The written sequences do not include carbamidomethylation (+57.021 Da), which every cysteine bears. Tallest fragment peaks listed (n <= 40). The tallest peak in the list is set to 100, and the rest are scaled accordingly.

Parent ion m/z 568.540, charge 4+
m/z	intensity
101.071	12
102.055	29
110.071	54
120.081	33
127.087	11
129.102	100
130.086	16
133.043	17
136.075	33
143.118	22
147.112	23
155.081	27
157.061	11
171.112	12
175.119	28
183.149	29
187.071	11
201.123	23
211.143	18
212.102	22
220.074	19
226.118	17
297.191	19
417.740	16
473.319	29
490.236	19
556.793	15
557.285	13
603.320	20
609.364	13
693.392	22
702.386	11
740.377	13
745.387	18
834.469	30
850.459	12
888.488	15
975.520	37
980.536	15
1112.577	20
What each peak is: y1 (175.119); y4 (473.319); y6 (702.386); y8 (888.488); y9 (975.520); y10 (1112.577); y10++ (556.793); y13++ (745.387); y15++ (850.459); a1 (133.043); a2 (220.074); internal GPG (212.102); Imm-H (110.071); Imm-Y (136.075)
Peptide: CSGPGLPLYTLHSSVNDKGLR (prob. 0.90)
Taxon: Homo sapiens; Residues the ladder does not order: C1-L6, P7-L8, Y9-L11, S14-V15, N16-D17, K18-L20

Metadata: The sample is from Homo sapiens. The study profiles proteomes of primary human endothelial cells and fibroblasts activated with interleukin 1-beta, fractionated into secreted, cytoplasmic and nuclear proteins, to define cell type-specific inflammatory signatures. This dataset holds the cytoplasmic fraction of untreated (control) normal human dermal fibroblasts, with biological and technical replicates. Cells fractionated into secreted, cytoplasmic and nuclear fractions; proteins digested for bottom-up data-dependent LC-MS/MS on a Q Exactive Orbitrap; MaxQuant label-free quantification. Recorded for this sample: material: primary fibroblasts; treatment: untreated control; extract: cytoplasmic fraction; method: LC-MS/MS data-dependent, Q Exactive, label-free. Proteins were proteolysed with trypsin. These are HCD spectra.